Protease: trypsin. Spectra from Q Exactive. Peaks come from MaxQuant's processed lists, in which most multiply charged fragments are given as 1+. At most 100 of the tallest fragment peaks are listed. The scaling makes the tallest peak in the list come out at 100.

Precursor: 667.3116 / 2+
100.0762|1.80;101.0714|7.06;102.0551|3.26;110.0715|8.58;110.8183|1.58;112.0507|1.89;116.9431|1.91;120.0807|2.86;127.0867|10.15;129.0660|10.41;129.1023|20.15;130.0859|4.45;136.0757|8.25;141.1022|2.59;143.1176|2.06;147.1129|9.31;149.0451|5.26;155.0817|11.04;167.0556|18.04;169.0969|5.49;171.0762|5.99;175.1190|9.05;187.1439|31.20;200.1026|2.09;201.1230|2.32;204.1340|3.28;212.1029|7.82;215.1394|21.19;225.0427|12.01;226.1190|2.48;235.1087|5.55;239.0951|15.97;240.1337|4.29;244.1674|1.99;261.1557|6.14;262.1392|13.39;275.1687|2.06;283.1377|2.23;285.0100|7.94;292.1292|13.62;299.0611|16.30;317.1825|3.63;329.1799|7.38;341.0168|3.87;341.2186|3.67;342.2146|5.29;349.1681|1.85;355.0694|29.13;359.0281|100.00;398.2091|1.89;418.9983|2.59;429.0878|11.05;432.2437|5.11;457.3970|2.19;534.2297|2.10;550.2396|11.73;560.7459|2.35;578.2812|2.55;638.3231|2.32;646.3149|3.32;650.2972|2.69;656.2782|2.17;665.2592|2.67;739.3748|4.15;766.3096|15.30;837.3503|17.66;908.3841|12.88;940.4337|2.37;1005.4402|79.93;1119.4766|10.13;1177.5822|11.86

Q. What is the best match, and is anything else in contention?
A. TLNPAATDSQC[+57.0215]R, probability 0.99

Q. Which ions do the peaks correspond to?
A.
- 101.0714: imm(Q)
- 175.1190: y1
- 187.1439: a2
- 215.1394: b2
- 240.1337: internal PAA
- 283.1377: internal NPA
- 329.1799: b3
- 550.2396: y4
- 665.2592: y5
- 766.3096: y6
- 837.3503: y7
- 908.3841: y8
- 1005.4402: y9
- 1119.4766: y10

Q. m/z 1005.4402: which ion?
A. Peak at m/z 1005.4402, assigned y9: the last 9 residues (PAATDSQCR), charge 1+.

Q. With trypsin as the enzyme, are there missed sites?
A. None were missed.